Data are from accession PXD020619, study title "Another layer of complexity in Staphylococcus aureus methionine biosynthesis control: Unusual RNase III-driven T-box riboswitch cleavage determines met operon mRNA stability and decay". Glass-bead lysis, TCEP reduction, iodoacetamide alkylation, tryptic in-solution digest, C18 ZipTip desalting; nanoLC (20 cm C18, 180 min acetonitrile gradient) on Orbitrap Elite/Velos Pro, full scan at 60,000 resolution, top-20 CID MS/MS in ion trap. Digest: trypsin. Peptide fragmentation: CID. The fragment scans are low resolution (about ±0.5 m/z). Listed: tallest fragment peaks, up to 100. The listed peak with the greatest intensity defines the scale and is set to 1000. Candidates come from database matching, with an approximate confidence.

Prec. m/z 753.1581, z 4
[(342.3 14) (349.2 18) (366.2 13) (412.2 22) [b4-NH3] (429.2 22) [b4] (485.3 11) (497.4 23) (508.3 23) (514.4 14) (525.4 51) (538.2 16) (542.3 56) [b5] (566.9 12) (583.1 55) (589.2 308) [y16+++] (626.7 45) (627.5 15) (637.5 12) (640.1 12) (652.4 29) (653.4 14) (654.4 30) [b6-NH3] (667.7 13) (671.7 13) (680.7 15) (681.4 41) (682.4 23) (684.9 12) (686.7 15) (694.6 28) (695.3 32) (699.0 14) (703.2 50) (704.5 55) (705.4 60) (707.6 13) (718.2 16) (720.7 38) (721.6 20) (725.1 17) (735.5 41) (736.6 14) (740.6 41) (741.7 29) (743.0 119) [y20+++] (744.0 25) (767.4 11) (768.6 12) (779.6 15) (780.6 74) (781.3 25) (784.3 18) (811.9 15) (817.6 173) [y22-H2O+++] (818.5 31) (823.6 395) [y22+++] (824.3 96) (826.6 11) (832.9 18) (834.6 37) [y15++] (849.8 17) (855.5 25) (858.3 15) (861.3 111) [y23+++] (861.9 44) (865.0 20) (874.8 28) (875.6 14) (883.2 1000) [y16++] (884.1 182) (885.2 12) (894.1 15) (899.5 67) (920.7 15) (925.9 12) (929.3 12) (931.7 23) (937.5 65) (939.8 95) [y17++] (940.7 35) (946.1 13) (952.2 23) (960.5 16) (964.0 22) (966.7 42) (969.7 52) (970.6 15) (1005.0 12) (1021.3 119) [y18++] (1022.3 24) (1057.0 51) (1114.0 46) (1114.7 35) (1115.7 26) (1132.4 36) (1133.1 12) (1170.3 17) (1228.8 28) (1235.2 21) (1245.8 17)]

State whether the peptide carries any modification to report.
Yes, the peptide has a heavy SILAC label on R27.

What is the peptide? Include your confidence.
#1 LSNNIEINAYIPGIGHNLQEHSVVLVR[+10.0083] | confident, 99%

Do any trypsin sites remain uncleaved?
The peptide contains none.